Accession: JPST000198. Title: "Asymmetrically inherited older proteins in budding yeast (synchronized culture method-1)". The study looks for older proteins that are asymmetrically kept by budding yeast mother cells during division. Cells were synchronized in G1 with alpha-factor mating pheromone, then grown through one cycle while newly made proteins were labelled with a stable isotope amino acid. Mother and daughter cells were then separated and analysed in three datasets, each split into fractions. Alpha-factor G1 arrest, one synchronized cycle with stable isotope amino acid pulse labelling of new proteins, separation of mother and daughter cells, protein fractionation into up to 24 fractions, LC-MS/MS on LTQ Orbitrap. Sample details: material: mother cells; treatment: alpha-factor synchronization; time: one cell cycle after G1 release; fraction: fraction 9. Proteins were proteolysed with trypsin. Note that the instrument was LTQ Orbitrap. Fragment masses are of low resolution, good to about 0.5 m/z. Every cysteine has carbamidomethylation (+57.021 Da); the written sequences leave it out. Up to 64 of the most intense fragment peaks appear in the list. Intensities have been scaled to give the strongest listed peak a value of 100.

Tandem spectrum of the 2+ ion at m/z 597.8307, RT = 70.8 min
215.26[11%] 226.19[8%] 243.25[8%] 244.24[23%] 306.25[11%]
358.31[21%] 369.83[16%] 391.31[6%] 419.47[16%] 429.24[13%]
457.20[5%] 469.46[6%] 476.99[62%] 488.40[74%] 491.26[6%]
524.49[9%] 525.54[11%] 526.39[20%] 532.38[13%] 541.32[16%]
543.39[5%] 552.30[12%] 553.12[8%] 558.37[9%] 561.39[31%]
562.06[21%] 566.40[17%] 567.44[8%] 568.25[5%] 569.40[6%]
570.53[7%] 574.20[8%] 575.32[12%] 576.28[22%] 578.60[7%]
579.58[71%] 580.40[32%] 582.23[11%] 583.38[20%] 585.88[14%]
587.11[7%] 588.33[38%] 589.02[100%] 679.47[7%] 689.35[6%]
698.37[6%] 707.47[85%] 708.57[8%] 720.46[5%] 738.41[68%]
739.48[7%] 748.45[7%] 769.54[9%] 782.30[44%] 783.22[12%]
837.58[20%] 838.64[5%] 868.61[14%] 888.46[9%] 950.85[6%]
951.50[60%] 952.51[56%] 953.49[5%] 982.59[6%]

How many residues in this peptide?
10 residues in total.

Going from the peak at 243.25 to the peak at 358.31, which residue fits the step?
The gap comes to 115.06. The residue that fits is aspartate (D), residue mass 115.03.

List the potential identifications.
LEDVHLPFPK, probability 99%

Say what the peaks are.
244.24: y2, 391.31: y3, 488.40: y4, 738.41: y6, 369.83: y6++, 837.58: y7, 419.47: y7++, 476.99: y8++, 541.32: y9++, 243.25: b2, 358.31: b3, 457.20: b4, 707.47: b6, 951.50: b8, 720.46: y6-H2O, 576.28: b5-H2O, 689.35: b6-H2O, 215.26: a2, 429.24: a4, 679.47: a6, 589.02: precursor-H2O++, 708.57: b6 M+1, 739.48: y6 M+1, 838.64: y7 M+1

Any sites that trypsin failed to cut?
No, none.

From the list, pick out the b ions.
b2, b3, b4, b6 and b8.

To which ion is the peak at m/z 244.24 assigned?
The peak at m/z 244.24 belongs to y2, i.e. the last 2 residues (PK), charge 1+.

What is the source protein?
Protein arginine N-methyltransferase 1 (HMT1, P38074), residues 116 to 125.